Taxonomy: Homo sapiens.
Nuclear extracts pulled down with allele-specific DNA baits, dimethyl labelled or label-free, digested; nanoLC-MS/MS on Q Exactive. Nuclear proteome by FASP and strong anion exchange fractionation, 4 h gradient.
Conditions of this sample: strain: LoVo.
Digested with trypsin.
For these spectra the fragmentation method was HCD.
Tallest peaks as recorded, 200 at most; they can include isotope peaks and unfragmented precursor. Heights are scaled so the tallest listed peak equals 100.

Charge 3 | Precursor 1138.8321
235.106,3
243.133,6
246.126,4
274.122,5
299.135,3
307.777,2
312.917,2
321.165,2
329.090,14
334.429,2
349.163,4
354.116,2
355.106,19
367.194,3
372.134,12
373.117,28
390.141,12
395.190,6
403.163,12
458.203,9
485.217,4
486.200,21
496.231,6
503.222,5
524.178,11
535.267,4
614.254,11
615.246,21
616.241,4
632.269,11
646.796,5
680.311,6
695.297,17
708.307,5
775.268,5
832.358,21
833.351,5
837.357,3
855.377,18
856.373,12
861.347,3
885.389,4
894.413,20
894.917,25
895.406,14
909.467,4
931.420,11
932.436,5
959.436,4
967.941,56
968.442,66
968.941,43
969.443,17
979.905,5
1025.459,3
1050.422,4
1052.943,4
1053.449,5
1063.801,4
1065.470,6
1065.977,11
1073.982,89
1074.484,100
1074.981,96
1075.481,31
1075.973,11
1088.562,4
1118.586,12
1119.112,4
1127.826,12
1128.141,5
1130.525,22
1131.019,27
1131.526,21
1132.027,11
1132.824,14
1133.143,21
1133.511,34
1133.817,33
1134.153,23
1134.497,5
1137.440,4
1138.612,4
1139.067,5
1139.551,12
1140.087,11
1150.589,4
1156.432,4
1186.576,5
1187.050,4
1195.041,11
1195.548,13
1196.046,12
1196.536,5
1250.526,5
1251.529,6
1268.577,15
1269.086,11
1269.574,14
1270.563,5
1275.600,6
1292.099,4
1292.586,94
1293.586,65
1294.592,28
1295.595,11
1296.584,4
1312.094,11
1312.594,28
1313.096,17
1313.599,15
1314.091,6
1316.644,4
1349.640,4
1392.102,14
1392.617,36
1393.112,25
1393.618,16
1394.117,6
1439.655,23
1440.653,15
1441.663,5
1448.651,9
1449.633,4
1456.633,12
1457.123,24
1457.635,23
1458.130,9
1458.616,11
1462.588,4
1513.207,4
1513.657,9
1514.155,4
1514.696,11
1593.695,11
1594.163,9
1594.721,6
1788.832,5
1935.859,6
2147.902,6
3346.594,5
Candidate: QTC[+57.0215]LEC[+57.0215]SFEIPDFPNHFPTYVHC[+57.0215]SLC[+57.0215]R
Estimated confidence: confident
Theoretical neutral mass: 3413.4726 Da
Precursor error: +0.5 ppm
Backbone bonds with an ion: 17 of 26
Protein match: Pogo transposable element with ZNF domain (POGZ, Q7Z3K3)
Assigned peaks: y4 = 535.267, y5 = 695.297, y6 = 832.358, y7 = 931.420, y10 = 1292.586, y10 2+ = 646.796, y11 = 1439.655, y14 2+ = 894.413, y15 2+ = 967.941, y16 2+ = 1025.459, y17 2+ = 1073.982, y18 2+ = 1130.525, y19 2+ = 1195.041, y20 2+ = 1268.577, y21 2+ = 1312.094, y22 2+ = 1392.102, y23 2+ = 1456.633, b3 = 390.141, b4 = 503.222, b5 = 632.269, y15-NH3 2+ = 959.436, y17-NH3 2+ = 1065.470, b3-H2O = 372.134, b3-NH3 = 373.117, b4-H2O = 485.217, b4-NH3 = 486.200, b5-H2O = 614.254, b5-NH3 = 615.246, b6-NH3 = 775.268, b10-H2O = 1250.526, b12-H2O = 1462.588, b16-NH3 2+ = 979.905, b17-H2O 2+ = 1052.943, prec-H2O 3+ = 1132.824, prec-NH3 3+ = 1133.143, internal-SF = 235.106, internal-LE = 243.133, internal-C[+57.0215]L-CO = 246.126, internal-C[+57.0215]L = 274.122, internal-PNH = 349.163, internal-C[+57.0215]LE = 403.163, internal-FPNH = 496.231, internal-EC[+57.0215]SF = 524.178, internal-PDFPNH = 708.307, y14 2+ iso1 = 894.917, y15 2+ iso1 = 968.442, y15 2+ iso2 = 968.941, y15 2+ iso3 = 969.443, b17-H2O 2+ iso1 = 1053.449, y17-NH3 2+ iso1 = 1065.977, y17 2+ iso1 = 1074.484, y17 2+ iso2 = 1074.981, y17 2+ iso3 = 1075.481, y18 2+ iso1 = 1131.019, y18 2+ iso2 = 1131.526, y18 2+ iso3 = 1132.027, y19 2+ iso1 = 1195.548, y19 2+ iso2 = 1196.046, b10-H2O iso1 = 1251.529, y20 2+ iso1 = 1269.086, y10 iso1 = 1293.586, y10 iso2 = 1294.592, y10 iso3 = 1295.595, y21 2+ iso1 = 1312.594, y21 2+ iso2 = 1313.096, y21 2+ iso3 = 1313.599, y11 iso1 = 1440.653, y11 iso2 = 1441.663, y23 2+ iso1 = 1457.123, y23 2+ iso2 = 1457.635, y23 2+ iso3 = 1458.130